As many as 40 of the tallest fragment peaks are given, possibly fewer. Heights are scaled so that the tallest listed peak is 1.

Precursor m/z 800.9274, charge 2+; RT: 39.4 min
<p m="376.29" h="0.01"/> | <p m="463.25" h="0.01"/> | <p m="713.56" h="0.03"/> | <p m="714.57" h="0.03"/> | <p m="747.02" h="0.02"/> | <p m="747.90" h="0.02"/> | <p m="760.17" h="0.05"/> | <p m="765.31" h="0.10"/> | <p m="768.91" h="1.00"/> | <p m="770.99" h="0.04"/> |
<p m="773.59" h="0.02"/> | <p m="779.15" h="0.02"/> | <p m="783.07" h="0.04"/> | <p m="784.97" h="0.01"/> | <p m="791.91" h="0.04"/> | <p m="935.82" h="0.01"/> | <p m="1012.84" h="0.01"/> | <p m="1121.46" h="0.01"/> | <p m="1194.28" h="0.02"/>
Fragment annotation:
| m/z | ion |
|---|---|
| 376.29 | y1 |
| 463.25 | y2 |
| 1121.46 | b8-NH3 |
| 791.91 | p-H2O²⁺ |
ID: (+229.16)-IM(+15.99)QSSQSMSK(+229.16)
Match probability: 65%
Runners-up: (+229.16)-IMQSSQSM(+15.99)SK(+229.16) 20%
Protein match: Attractin (ATRN, O75882)
Species: Homo sapiens
Precursor neutral mass: 1599.840 Da

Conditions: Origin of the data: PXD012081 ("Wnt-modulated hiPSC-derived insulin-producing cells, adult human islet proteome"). The sample was prepared from Homo sapiens. Sample details: run type: fraction series; material: hiPSC-derived pancreatic endocrine cells and adult pancreatic islets (mixed in TMT pool); extract: basic pH reversed-phase peptide fraction. Protease for the digest: trypsin. How were the spectra acquired? On Orbitrap Fusion, using CID. Fragment m/z values are accurate only to about 0.5.